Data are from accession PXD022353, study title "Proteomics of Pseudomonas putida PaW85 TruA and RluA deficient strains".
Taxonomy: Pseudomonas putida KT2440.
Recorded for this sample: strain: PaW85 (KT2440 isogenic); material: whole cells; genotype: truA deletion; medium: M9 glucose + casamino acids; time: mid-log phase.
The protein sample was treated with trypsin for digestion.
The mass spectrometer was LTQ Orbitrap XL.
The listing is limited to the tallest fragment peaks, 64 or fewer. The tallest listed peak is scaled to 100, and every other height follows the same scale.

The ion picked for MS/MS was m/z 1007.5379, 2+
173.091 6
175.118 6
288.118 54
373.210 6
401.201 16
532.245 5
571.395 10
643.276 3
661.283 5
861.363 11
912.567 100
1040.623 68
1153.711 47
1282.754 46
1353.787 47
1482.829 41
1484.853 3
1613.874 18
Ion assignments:
175.118  y1 +R
571.395  y5
912.567  y8 +PLM
1040.623  y9 +Q
1153.711  y10 +I
1282.754  y11 +E
1353.787  y12 +A
1482.829  y13 +E
1613.874  y14 +M
173.091  b2 +TA
288.118  b3 +D
401.201  b4 +L
532.245  b5 +M
661.283  b6 +E
861.363  b8 +AE
643.276  b6-H2O
Candidates, best first: {"TADLMEAEIQPLMGLLIR": "99%"}
Elemental formula: C88H152N22O27S2
Calculated monoisotopic mass: 2013.0639 Da
Explained intensity: 98%
Cleavages seen: 11 of 17
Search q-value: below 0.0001
Stretches of unproven order: T1-A2, P11-M13, G14-I17